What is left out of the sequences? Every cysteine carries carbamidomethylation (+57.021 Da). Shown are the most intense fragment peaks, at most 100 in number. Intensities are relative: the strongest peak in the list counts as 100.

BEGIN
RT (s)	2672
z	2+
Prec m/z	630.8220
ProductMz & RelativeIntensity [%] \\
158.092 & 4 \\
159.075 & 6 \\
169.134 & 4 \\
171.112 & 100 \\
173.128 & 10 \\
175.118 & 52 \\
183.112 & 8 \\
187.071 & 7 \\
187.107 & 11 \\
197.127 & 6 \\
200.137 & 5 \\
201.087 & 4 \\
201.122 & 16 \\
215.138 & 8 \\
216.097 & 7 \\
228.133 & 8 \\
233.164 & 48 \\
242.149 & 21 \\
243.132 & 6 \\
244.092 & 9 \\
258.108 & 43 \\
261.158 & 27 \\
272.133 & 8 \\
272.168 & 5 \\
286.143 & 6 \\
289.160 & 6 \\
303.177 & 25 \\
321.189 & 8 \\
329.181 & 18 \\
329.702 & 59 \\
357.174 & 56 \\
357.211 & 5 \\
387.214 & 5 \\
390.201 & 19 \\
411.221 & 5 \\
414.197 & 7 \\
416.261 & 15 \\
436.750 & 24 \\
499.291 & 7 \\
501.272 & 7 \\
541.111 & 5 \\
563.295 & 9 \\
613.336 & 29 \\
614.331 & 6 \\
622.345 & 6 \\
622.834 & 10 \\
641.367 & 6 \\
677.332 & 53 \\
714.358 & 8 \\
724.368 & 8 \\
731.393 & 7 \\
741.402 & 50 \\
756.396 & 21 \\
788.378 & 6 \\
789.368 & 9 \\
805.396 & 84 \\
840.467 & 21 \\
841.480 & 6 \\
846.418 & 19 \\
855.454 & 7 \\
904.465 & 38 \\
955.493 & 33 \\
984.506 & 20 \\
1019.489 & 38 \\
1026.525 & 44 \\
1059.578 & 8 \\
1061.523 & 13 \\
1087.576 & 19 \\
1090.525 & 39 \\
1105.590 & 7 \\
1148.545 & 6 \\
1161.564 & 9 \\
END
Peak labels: 175.118 [y1], 303.177 [y2], 416.261 [y3], 563.295 [y4], 677.332 [y5], 805.396 [y6], 904.465 [y7], 1019.489 [y8], 1090.525 [y9], 1161.564 [y10], 171.112 [b2], 242.149 [b3], 357.174 [b4], 158.092 [y1-NH3], 613.336 [y5-CH4SO], 741.402 [y6-CH4SO], 840.467 [y7-CH4SO], 955.493 [y8-CH4SO], 1026.525 [y9-CH4SO], 329.181 [a4], 159.075 [AD-CO internal], 187.071 [AD internal], 200.137 [VQ-CO internal], 228.133 [VQ internal], 258.108 [AAD internal], 414.197 [ADVQ internal]
Call: VAADVQNM(+15.99)LQR
Chance of being right: 99%
Modified residues: oxidation on M8
Calculated monoisotopic mass: 1259.6292 Da
Precursor mass error: +0.2 ppm
Bonds covered: 10 of 10
Neutral mass: 1259.629 Da
Residues whose order the peaks leave open: none

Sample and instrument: Cleaved with trypsin. Which instrument? Q Exactive.